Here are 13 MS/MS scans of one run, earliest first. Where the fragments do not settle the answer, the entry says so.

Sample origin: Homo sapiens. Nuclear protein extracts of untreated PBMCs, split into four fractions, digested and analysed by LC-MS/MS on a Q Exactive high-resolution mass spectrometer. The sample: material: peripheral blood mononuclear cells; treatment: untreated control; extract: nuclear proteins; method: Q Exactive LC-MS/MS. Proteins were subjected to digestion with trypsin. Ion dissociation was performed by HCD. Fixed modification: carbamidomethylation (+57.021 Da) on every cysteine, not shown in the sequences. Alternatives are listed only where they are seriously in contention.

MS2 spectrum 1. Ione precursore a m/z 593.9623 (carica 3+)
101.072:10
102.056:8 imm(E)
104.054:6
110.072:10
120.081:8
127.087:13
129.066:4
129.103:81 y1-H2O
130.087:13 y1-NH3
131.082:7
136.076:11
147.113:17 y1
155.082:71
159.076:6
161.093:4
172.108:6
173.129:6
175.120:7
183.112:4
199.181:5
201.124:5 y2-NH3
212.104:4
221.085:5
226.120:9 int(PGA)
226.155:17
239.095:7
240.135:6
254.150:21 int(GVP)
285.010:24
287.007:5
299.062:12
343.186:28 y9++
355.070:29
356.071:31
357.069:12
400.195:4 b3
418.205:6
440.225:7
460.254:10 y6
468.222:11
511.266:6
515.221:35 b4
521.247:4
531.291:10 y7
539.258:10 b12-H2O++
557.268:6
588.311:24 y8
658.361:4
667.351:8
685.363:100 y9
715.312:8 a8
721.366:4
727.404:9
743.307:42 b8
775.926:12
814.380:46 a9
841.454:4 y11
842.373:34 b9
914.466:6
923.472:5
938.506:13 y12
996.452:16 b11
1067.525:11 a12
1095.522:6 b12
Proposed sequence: NREN[Deamidated]GGGGVPGVPGAGGGAAK [probable]; or N[Deamidated]RENGGGGVPGVPGAGGGAAK [unlikely]
These differ only in where the modification sits.
Mods: deamidation on N4; Calculated monoisotopic mass: 1778.8660 Da; Observed mass: 1778.865 Da; Order not fixed by the main ion series: N1-E3, G16-A20

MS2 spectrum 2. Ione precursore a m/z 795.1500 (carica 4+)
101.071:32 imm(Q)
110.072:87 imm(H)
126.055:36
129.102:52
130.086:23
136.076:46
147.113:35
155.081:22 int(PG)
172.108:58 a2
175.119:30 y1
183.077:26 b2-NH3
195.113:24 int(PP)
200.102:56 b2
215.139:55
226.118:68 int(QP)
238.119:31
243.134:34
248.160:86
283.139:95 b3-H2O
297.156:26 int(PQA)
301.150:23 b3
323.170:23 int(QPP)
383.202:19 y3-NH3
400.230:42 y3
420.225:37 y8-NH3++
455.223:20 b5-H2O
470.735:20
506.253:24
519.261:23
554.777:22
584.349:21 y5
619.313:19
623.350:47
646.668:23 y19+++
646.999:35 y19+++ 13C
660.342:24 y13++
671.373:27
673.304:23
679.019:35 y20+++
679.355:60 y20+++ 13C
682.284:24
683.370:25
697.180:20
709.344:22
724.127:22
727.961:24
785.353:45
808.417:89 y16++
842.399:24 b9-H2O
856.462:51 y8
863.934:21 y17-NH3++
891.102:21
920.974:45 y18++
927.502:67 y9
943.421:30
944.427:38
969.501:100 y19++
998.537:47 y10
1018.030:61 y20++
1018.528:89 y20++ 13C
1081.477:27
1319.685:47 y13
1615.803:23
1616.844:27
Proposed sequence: AQTTAQASTPGQPPPQPQAPSHAAGQSALPQR picked at isotope +1 [likely]; or AQTTAQASTPGQ[Deamidated]PPPQPQAPSHAAGQSALPQR [unlikely]
The 1 Da shift has two readings: isotope or deamidation.
Observed mass: 3176.571 Da (M+1 peak)

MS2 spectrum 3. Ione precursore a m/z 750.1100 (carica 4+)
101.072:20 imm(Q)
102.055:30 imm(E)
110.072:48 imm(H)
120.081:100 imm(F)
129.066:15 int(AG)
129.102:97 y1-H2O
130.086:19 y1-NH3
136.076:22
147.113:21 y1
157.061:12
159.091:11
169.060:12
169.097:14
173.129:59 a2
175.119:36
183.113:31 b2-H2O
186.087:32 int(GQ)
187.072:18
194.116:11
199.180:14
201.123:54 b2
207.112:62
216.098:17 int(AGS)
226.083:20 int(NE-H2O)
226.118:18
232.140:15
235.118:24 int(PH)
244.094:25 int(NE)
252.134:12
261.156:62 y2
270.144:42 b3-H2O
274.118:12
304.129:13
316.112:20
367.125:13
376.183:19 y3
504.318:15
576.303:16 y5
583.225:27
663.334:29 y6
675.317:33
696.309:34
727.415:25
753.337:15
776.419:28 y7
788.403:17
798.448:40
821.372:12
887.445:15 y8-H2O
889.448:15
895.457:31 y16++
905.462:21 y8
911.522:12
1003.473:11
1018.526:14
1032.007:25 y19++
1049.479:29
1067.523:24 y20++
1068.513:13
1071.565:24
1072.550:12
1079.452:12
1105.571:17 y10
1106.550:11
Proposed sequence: ISSFGQNEAGSEPHIEAHSLELSSLDNK picked at isotope +1 [possible]; or ISSFGQN[Deamidated]EAGSEPHIEAHSLELSSLDNK [unlikely]; or ISSFGQ[Deamidated]NEAGSEPHIEAHSLELSSLDNK [unlikely]
Observed mass: 2996.411 Da (M+1 peak)

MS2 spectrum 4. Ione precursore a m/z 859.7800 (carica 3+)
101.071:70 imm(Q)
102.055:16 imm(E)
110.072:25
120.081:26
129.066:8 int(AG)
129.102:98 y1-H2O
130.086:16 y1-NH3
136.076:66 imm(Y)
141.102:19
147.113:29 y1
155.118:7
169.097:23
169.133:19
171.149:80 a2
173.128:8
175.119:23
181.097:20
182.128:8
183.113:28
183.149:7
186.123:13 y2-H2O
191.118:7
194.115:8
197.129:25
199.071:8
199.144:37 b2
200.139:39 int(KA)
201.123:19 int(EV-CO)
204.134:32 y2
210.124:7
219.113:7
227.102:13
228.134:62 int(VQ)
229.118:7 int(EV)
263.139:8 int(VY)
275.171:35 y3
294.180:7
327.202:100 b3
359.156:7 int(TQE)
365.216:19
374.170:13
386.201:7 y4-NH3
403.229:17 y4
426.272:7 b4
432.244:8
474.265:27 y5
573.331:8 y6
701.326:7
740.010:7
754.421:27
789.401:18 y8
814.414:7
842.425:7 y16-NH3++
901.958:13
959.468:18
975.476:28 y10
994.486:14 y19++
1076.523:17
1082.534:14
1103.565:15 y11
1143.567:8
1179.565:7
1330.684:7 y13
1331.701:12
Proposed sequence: VVQVYADTQEINLKADSEVAQAGK picked at isotope +1 [possible]; or VVQVYADTQ[Deamidated]EINLKADSEVAQAGK [unlikely]; or VVQVYADTQEIN[Deamidated]LKADSEVAQAGK [unlikely]
Observed mass: 2576.318 Da (M+1 peak)

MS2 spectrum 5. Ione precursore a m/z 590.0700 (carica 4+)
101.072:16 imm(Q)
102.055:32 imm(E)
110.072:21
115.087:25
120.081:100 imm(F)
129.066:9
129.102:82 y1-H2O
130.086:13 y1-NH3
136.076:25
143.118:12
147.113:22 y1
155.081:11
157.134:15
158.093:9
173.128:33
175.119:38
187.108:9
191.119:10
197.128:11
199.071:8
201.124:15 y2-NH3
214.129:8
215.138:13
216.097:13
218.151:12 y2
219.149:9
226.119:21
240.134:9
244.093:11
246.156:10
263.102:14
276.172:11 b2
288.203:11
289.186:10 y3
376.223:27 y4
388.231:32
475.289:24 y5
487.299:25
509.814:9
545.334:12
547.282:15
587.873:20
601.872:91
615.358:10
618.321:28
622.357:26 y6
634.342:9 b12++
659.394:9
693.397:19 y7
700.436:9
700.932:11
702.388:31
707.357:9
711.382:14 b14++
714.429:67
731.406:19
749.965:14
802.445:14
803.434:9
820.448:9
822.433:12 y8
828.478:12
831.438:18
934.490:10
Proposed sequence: FKAQLKDPQGPGPGLEAFVSAAK picked at isotope +1 [probable]
Mods: none; Calculated monoisotopic mass: 2355.2587 Da; Observed mass: 2356.251 Da (M+1 peak); Order not fixed by the main ion series: F1-K2, A3-G12, P13-G14

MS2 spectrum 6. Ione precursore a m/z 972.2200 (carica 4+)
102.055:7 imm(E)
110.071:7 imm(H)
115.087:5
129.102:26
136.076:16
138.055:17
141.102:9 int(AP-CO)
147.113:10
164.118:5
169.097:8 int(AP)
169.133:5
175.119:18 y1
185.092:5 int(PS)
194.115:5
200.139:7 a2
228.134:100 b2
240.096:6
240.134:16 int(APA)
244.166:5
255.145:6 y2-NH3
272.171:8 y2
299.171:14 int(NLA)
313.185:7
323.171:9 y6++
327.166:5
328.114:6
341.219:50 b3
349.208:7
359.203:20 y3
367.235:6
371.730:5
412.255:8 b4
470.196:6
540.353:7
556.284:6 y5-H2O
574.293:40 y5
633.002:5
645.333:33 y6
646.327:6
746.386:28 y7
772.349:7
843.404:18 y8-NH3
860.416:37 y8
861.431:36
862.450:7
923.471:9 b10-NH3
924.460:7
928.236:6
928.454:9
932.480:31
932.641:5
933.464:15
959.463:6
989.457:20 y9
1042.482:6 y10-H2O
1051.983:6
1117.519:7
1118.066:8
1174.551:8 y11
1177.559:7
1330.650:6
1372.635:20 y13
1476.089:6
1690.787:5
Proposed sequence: LNLAPAATTSNEPSGN[Deamidated]NPPTHLSLDPTNAENTASQSPR [unlikely]; or LNLAPAATTSNEPSGNN[Deamidated]PPTHLSLDPTNAENTASQSPR [unlikely]; or LNLAPAATTSN[Deamidated]EPSGNNPPTHLSLDPTNAENTASQSPR [unlikely]; or LNLAPAATTSNEPSGNNPPTHLSLDPTNAENTASQSPR picked at isotope +1 [unlikely]
Observed mass: 3884.851 Da

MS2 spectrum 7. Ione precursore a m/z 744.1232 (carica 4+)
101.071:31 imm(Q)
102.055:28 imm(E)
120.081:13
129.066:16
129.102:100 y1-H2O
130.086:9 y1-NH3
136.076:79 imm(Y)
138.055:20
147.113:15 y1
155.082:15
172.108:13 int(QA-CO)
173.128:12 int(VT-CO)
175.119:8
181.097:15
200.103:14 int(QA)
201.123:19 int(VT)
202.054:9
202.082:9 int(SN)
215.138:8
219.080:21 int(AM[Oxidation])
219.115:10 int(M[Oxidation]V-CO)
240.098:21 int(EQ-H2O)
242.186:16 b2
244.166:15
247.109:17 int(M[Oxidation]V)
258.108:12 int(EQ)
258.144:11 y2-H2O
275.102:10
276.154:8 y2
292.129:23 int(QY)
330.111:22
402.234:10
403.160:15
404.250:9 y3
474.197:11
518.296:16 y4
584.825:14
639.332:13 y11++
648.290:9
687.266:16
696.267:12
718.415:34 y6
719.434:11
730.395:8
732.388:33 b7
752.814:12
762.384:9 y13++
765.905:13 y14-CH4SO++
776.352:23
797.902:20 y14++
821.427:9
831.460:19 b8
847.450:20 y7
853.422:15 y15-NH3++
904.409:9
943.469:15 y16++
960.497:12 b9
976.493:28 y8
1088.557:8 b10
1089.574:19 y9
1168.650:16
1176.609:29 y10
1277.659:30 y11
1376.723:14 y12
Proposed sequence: LKTSTSNVEQYQAM[Oxidation]VTSLEESLNKEK [confident]
Mods: oxidation on M14; Calculated monoisotopic mass: 2972.4648 Da; Observed mass: 2972.464 Da; Order not fixed by the main ion series: L1-K2, T3-N7, Y11-Q12, S21-L22

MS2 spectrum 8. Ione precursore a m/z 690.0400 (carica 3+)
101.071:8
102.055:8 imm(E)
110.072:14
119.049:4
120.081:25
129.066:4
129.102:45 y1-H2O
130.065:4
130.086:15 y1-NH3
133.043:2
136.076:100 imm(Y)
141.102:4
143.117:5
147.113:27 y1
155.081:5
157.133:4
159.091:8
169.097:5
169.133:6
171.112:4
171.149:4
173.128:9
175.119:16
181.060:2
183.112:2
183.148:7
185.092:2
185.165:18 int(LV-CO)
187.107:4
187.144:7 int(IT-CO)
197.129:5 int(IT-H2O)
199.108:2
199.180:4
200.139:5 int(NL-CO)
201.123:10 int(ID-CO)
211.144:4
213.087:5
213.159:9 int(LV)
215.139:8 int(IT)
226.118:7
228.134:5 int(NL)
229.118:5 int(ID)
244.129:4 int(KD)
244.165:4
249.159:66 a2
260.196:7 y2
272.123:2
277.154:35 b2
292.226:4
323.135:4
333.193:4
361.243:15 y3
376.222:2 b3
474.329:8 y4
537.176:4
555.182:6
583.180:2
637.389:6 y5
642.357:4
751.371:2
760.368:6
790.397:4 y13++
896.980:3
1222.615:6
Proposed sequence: YLVIDNKDNENLYITIK [confident]
Mods: none; Calculated monoisotopic mass: 2067.0888 Da; Observed mass: 2067.098 Da; Order not fixed by the main ion series: Y1-L2, D5-L12

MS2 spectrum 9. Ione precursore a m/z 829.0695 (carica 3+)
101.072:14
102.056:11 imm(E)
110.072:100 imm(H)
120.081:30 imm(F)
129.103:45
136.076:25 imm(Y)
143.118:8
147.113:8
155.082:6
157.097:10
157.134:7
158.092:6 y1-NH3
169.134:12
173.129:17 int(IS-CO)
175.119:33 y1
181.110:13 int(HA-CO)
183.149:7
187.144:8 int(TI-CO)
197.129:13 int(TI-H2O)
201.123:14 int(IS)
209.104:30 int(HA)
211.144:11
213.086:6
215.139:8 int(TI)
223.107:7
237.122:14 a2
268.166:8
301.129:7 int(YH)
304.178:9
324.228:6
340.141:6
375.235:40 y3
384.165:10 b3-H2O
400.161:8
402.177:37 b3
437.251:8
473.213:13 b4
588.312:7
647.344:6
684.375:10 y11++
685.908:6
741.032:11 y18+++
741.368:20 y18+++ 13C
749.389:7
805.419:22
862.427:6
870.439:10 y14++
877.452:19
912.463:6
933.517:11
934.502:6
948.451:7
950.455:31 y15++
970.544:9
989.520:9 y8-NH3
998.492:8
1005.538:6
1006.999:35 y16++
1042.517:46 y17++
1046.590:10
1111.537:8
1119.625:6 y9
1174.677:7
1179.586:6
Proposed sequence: TYHALCNEEFTIFNRVDISR [probable]
Mods: only the fixed ones; Calculated monoisotopic mass: 2484.1856 Da; Observed mass: 2484.187 Da; Order not fixed by the main ion series: T1-Y2, N7-E9, F10-T11, I12-D17, I18-S19

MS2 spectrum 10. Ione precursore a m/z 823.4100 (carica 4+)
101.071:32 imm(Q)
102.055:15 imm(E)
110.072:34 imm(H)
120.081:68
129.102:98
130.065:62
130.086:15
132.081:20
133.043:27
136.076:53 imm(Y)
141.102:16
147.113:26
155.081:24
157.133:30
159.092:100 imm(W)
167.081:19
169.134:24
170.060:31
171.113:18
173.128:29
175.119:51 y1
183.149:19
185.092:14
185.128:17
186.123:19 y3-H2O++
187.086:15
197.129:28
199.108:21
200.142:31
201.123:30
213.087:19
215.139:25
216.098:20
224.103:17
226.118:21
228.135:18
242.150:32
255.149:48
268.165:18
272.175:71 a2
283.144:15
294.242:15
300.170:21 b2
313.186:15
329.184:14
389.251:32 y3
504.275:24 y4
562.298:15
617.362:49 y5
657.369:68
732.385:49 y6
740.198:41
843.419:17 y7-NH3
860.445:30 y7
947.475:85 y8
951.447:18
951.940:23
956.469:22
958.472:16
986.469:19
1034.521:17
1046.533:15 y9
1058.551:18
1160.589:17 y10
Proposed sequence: WLESSQHTLNYWKEQSLNVSQDLDTIR [probable]
Mods: none; Calculated monoisotopic mass: 3289.6004 Da; Observed mass: 3289.611 Da; Order not fixed by the main ion series: W1-L2, E3-L17, T25-I26

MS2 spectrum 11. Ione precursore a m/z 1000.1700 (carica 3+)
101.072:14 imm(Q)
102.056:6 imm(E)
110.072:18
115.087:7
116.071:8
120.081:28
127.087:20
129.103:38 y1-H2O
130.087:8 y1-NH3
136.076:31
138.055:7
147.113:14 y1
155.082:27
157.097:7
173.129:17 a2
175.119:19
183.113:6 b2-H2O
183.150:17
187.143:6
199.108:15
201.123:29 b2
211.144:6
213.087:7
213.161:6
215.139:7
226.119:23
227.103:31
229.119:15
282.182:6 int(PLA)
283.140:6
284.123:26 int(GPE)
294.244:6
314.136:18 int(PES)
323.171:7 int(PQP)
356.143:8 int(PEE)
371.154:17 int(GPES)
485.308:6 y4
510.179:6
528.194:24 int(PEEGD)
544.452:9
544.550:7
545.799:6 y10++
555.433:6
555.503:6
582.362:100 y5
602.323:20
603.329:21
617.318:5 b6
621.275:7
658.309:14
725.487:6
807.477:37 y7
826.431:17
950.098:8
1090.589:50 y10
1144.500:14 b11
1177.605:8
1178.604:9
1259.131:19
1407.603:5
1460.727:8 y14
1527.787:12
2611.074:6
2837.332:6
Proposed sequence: LSLTSDPEEGDPLALGPESPGEPQPPQLK [probable]
Mods: none; Calculated monoisotopic mass: 2997.4819 Da; Observed mass: 2997.488 Da; Order not fixed by the main ion series: L1-S2, L3-D6, P7-D11, P12-L15, G16-S19, P20-E22, P23-Q24, P26-L28

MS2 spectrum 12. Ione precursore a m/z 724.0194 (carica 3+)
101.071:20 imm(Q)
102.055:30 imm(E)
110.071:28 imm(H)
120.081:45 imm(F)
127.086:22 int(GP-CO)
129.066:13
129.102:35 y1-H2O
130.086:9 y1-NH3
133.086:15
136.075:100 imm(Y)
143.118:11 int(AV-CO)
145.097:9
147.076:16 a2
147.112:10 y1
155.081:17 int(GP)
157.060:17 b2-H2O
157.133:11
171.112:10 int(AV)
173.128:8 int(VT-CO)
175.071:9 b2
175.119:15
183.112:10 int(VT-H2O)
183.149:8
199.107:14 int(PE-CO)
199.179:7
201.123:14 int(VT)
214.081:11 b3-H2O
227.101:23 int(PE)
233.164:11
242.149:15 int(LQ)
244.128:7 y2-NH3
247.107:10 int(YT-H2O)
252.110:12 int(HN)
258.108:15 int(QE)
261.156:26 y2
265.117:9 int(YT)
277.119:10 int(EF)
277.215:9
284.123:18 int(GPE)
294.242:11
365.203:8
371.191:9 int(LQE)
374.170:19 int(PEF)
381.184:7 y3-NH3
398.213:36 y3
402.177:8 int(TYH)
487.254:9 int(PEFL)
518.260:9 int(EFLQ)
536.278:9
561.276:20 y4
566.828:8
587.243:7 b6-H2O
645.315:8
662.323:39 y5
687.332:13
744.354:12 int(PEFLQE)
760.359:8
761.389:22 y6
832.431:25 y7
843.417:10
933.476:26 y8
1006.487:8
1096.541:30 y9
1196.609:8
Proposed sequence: SSGPEFLQEVYTAVTYHNK [confident]
Mods: none; Calculated monoisotopic mass: 2169.0378 Da; Observed mass: 2169.036 Da; Order not fixed by the main ion series: G3-V10

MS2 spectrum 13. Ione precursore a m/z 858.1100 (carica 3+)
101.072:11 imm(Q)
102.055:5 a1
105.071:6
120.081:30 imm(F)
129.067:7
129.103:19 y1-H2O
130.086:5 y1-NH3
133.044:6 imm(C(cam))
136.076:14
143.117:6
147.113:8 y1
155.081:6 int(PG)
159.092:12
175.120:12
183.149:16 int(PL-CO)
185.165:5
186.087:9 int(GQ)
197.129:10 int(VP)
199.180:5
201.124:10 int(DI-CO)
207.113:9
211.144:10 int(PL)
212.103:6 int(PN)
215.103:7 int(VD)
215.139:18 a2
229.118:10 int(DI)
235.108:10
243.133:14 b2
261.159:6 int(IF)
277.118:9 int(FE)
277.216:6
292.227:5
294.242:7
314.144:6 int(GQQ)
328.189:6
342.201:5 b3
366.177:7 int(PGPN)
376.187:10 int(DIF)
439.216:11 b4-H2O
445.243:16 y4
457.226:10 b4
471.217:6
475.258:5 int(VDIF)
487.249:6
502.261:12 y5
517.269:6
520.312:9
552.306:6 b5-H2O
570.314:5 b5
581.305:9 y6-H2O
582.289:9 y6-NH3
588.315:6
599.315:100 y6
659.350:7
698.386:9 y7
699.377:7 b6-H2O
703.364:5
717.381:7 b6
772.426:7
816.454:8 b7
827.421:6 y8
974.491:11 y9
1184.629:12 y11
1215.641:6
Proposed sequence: ELVDIFVVGQQCPLFEVPGPNSK [confident]
Mods: only the fixed ones; Calculated monoisotopic mass: 2571.3043 Da; Observed mass: 2571.308 Da; Order not fixed by the main ion series: E1-L2, V8-C12, P13-L14, P20-S22